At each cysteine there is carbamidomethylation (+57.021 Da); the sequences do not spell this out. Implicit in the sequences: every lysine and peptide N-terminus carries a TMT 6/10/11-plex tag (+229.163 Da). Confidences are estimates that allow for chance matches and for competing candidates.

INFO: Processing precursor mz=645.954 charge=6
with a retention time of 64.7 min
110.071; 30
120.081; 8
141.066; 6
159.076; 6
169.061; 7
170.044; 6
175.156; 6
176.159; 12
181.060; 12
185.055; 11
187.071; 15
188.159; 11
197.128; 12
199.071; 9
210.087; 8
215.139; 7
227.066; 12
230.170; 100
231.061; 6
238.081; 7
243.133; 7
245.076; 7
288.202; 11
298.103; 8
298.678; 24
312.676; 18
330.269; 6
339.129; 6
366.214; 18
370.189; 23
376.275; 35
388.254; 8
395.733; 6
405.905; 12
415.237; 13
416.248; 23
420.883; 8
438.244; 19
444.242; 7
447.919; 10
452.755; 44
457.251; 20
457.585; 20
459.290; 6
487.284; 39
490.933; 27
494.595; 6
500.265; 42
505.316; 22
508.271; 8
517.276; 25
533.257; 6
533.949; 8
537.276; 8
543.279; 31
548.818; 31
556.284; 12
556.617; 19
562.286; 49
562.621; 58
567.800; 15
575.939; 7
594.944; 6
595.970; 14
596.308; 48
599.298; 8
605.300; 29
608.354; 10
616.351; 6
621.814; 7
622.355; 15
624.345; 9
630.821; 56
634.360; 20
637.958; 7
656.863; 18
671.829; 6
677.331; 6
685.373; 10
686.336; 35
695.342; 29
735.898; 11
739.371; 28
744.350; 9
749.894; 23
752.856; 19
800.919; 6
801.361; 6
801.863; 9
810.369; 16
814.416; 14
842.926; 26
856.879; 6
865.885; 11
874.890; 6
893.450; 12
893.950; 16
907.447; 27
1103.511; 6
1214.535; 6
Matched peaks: 376.275 is y1+ +K | 505.316 is y2+ +E | 634.360 is y3+ +E | 395.733 is y4++ +R | 452.755 is y5++ +N | 517.276 is y6++ +E | 567.800 is y7++ +T | 596.308 is y8++ +G | 416.248 is b1+ +W | 487.284 is b2+ +A | 624.345 is b3+ +H | 312.676 is b3++ | 739.371 is b4+ +D | 370.189 is b4++ | 548.818 is b5++ +K | 366.214 is b5+++ | 622.355 is b6++ +F | 415.237 is b6+++ | 575.939 is b10+++ | 594.944 is b11+++ +G | 637.958 is b12+++ +E | 616.351 is y3-H2O+ | 444.242 is y5-NH3++ | 508.271 is y6-H2O++ | 630.821 is y9-H3PO4++ | 695.342 is y10-H3PO4++ | 752.856 is y11-H3PO4++ | 810.369 is y12-H3PO4++ | 874.890 is y13-H3PO4++ | 656.863 is b7-H3PO4++ | 685.373 is b8-H3PO4++ | 749.894 is b9-H3PO4++ | 814.416 is b10-H3PO4++ | 842.926 is b11-H3PO4++ | 907.447 is b12-H3PO4++ | 388.254 is a1+ | 459.290 is a2+ | 141.066 is GT-H2O internal | 159.076 is GT internal | 169.061 is GE-H2O internal | 187.071 is GE internal | 215.139 is EI-CO internal | 227.066 is ED-H2O internal | 231.061 is DD internal | 243.133 is EI internal | 245.076 is ED internal | 110.071 is Imm-H | 120.081 is Imm-F | 230.170 is intact tag
Leading candidate: WAHDKFS(+79.97)GEEGEIEDDES(+79.97)GTENREEK
Certainty: 85%
Lower-ranked matches: WAHDKFS(+79.97)GEEGEIEDDESGT(+79.97)ENREEK (15%)
Mods: phosphorylation on S7 and phosphorylation on S18
Formula: C149[13C]12H245N38[15N]3O65P2
Monoisotopic mass: 3869.6915 Da
Matched intensity: 57%
Bonds covered: 17 of 25
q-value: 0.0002
Protein's organism: Homo sapiens
Neutral mass: 3869.680 Da
Order not fixed by the main ion series: S7-E10, I13-S18

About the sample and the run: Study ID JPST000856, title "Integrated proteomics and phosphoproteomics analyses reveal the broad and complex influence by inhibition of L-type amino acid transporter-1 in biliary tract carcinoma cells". In terms of species, the sample is from Homo sapiens. Sample details: strain: KKU-213; material: biliary tract cancer cells; extract: IMAC phosphopeptide enrichment. Proteolytic enzyme: trypsin. Recorded on Q Exactive.